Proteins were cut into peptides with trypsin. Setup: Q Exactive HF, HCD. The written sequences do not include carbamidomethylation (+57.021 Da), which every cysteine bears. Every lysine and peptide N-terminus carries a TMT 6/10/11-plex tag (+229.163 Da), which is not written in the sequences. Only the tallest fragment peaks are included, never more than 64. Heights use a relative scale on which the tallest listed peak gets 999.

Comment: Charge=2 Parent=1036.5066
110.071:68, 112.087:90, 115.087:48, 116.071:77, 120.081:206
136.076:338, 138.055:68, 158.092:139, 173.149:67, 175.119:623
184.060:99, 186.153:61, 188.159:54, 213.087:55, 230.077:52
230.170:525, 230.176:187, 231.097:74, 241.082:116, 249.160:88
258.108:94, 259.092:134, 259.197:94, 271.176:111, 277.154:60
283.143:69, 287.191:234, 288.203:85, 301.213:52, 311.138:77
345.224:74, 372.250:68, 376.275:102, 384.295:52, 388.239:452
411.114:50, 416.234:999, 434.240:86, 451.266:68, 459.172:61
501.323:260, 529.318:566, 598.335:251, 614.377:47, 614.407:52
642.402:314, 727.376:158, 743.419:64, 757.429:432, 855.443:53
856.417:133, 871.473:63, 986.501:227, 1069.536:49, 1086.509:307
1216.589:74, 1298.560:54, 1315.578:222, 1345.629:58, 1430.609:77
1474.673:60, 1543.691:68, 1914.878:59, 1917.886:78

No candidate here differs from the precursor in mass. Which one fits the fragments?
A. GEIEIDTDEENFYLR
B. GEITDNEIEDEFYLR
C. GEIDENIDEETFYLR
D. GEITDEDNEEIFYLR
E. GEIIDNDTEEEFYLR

Choice E (GEIIDNDTEEEFYLR). Matched b and y ions per candidate: 9 for A, 11 for B, 9 for C, 9 for D and 20 for E.

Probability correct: 99%
Assignments:
imm(R-NH3): 112.09
imm(F): 120.08
imm(Y): 136.08
y1-NH3+: 158.09
y1+: 175.12
internal TE-H2O: 213.09
internal DN: 230.08
cleaved tag: 230.17
internal TE: 231.10
internal EE-H2O: 241.08
internal YL-CO: 249.16
internal EE: 259.09
a1+: 259.20
y2-NH3+: 271.18
internal YL: 277.15
internal FY-CO: 283.14
b1+: 287.19
y2+: 288.20
internal FY: 311.14
a2+: 388.24
b2+: 416.23
y3-NH3+: 434.24
y3+: 451.27
a3+: 501.32
b3+: 529.32
y4+: 598.34
a4+: 614.41
b4+: 642.40
y5+: 727.38
b5+: 757.43
y6+: 856.42
b6+: 871.47
b7+: 986.50
b8-H2O+: 1069.54
y8+: 1086.51
b9+: 1216.59
y10-NH3+: 1298.56
y10+: 1315.58
b10+: 1345.63
y11+: 1430.61
b11+: 1474.67
y12+: 1543.69